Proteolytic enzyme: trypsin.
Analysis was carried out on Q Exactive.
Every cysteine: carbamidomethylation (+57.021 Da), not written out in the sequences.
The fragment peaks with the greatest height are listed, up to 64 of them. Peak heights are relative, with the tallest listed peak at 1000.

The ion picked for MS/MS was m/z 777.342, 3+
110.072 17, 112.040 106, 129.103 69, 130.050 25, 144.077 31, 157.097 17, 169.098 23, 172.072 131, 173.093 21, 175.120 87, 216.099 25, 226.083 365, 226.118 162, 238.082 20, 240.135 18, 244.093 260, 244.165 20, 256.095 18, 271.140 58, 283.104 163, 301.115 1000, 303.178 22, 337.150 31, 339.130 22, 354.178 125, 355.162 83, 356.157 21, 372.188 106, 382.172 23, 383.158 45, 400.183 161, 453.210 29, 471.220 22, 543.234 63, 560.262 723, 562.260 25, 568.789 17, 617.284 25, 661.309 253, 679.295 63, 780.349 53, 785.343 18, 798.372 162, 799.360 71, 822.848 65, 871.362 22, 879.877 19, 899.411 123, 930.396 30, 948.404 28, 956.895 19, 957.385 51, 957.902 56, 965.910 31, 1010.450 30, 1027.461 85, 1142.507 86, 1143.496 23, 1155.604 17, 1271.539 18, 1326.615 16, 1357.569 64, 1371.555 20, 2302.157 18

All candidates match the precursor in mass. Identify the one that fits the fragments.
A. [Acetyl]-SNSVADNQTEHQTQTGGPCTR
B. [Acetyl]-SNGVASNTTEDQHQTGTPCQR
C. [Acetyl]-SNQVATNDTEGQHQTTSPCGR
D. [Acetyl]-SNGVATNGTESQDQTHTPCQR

Best fit: D

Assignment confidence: 99%
Ions assigned:
175.12: y1 +R
303.18: y2 +Q
560.26: y4 +PC
661.31: y5 +T
798.37: y6 +H
899.41: y7 +T
1027.46: y8 +Q
1142.51: y9 +D
1357.57: y11 +SQ
679.30: y11(2+)
822.85: y14(2+) +GTE
879.88: y15(2+) +N
930.40: y16(2+) +T
965.91: y17(2+) +A
130.05: b1 +[Acetyl]-S
244.09: b2 +N
301.12: b3 +G
400.18: b4 +V
471.22: b5 +A
543.23: y4-17
780.35: y6-18
1010.45: y8-17
785.34: y13-18(2+)
871.36: y15-17(2+)
956.90: y17-18(2+)
226.08: b2-18
283.10: b3-18
382.17: b4-18
383.16: b4-17
453.21: b5-18
216.10: a2
372.19: a4
129.10: int. GV-28
144.08: int. NG-28
157.10: int. GV
172.07: int. NG
173.09: int. AT
271.14: int. NGV
110.07: immonium H